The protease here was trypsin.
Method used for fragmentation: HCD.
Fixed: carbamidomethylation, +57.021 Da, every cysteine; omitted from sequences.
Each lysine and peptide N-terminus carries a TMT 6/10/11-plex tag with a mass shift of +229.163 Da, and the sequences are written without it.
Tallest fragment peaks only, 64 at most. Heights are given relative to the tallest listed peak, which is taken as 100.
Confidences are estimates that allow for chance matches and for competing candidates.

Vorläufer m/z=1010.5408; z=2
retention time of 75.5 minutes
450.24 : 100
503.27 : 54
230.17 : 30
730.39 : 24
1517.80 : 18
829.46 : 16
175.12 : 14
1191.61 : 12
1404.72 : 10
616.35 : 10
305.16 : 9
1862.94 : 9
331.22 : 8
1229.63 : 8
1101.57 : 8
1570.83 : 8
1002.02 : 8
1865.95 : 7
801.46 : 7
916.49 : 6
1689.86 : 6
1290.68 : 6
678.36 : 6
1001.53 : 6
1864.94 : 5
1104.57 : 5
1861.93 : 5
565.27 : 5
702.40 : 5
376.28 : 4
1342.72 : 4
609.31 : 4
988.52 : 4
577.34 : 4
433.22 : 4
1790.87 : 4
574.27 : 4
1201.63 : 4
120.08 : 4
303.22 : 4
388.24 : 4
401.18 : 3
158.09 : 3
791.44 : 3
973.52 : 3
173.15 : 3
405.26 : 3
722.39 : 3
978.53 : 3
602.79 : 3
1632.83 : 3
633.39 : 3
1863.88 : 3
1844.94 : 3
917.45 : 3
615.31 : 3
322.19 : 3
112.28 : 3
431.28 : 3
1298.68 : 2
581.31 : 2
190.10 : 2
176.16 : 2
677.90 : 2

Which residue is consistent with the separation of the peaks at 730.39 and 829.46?
A difference of 99.07 is observed; it matches valine (V), residue mass 99.07.

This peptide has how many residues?
17 residues in total.

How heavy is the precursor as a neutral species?
2019.067 Da, i.e. (m/z − 1.00728) × 2.

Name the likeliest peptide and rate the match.
TGDINVSGQQILDGAFR, 0.99

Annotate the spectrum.
120.08 immonium F; 158.09 y(1)-NH3; 175.12 y(1); 230.17 intact tag; 303.22 a(1); 305.16 y(2)-NH3; 322.19 y(2); 331.22 b(1); 388.24 b(2); 401.18 internal-SGQQ; 433.22 y(4)-NH3; 450.24 y(4); 503.27 b(3); 565.27 y(5); 616.35 b(4); 678.36 y(6); 702.40 a(5); 730.39 b(5); 791.44 y(7); 801.46 a(6); 829.46 b(6); 916.49 b(7); 973.52 b(8); 1001.53 parent-H2O(2+); 1002.02 parent-NH3(2+); 1101.57 b(9); 1104.57 y(10); 1191.61 y(11); 1201.63 a(10); 1229.63 b(10); 1290.68 y(12); 1342.72 b(11); 1404.72 y(13); 1517.80 y(14); 1570.83 b(13); 1632.83 y(15); 1689.86 y(16)

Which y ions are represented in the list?
y1, y2, y4, y5, y6, y7, y10, y11, y12, y13, y14, y15 and y16.